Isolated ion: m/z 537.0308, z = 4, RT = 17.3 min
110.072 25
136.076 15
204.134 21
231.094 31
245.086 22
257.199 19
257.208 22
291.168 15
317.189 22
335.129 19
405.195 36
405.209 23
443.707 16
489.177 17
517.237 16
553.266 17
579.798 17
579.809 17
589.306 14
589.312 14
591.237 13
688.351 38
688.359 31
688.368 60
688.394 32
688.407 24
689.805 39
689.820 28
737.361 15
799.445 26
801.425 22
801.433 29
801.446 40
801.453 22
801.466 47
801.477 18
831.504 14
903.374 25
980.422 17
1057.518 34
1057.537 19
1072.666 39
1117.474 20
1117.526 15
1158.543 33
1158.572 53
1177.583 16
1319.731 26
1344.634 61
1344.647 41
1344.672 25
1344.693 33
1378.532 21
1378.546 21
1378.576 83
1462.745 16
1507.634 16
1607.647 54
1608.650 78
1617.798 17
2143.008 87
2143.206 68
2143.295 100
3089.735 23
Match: YPKAEVIWTSSDHQVLSGK
Conf.: 90%
Modifications: none
Chemical formula: C97H149N25O30
Monoisotopic mass: 2144.0902 Da
Precursor error: +1.8 ppm
Matched intensity: 16%
Bonds covered: 7 of 18
Organism: Homo sapiens
Stretches of unproven order: Y1-E5, S10-L16, G18-K19
Fragment matches: 688.368 -> b6 | 1158.572 -> y11 | 1344.647 -> y12 | 1057.518 -> y10 | 110.072 -> imm. H | 801.453 -> b7 | 204.134 -> y2 | 579.798 -> y11++ | 291.168 -> y3 | 136.076 -> imm. Y | 589.306 -> b5

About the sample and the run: Sample origin: Homo sapiens. Sample conditions: run type: fraction series; strain: IHW09052; material: HLA-homozygous B lymphoblastoid cells; medium: RPMI with 15% fetal bovine serum and sodium pyruvate; extract: HLA-DQ-bound peptides (SPVL3 antibody affinity eluate); fraction: RP-HPLC fraction 21. Which protease was used? None; the peptides were measured undigested. Note that the instrument was TripleTOF 5600.